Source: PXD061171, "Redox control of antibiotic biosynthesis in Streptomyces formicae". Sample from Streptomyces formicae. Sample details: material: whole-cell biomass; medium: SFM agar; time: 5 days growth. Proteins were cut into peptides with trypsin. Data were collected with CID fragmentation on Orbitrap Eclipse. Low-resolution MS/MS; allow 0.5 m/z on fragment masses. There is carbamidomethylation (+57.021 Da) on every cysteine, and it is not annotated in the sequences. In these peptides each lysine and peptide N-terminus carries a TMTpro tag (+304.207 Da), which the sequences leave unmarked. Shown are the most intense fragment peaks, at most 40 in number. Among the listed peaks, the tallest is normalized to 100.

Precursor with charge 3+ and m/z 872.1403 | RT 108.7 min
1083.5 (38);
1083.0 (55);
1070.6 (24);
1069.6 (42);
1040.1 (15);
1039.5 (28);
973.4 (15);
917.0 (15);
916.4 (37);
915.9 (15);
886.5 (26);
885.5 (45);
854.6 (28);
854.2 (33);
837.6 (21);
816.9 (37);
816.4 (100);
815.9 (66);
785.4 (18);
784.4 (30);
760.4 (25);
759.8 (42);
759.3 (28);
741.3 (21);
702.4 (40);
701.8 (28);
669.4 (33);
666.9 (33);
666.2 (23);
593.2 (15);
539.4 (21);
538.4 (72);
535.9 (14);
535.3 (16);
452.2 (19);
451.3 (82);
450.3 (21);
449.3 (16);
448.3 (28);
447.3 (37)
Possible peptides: {"NAPQQLIDFADLVTDMSK": "90%"}
Modifications: only the fixed ones | Chemical formula: C103[13C]14H190N24[15N]4O36S | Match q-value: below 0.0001 | Order not fixed by the main ion series: N1-I7, D8-F9
Ion assignments:
- 451.3: y1
- 452.2: y1 13C
- 535.3: b7(2+)
- 538.4: y2
- 539.4: y2 13C
- 666.2: b9(2+)
- 669.4: y3
- 702.4: b10(2+)
- 759.8: b11(2+)
- 784.4: y4
- 785.4: y4 13C
- 816.4: b12(2+)
- 885.5: y5
- 916.4: b14(2+)
- 973.4: b15(2+)
- 1039.5: b16(2+)
- 1069.6: b7
- 1070.6: b7 13C
- 1083.0: b17(2+)